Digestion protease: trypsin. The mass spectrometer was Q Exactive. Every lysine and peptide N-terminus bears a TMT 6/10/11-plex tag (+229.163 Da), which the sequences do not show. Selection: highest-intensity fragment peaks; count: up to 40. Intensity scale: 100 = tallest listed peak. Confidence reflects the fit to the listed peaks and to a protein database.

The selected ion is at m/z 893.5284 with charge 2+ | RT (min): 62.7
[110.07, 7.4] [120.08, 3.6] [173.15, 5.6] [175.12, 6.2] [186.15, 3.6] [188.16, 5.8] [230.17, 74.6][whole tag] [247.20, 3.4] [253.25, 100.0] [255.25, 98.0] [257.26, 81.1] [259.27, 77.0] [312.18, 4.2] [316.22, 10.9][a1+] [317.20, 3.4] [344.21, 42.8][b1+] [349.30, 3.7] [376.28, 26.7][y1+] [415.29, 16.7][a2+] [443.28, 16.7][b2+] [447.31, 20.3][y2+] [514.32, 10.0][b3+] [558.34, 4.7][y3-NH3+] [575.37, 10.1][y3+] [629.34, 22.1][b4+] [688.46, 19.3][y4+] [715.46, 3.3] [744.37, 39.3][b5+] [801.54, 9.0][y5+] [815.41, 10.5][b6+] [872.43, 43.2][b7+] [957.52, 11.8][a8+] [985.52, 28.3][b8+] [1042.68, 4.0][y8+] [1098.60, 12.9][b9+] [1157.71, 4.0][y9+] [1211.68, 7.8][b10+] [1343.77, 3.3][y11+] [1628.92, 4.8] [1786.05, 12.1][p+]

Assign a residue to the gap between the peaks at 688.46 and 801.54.
The spacing of 113.08 matches leucine or isoleucine (L/I), whose residue mass is 113.08.

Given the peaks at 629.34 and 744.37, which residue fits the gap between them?
With a residue mass of 115.03, aspartate (D) matches the gap of 115.03.

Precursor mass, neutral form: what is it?
1785.042 Da, which is the difference m/z − 1.00728 multiplied by 2.

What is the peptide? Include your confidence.
NVADDAGIILQAK [99%]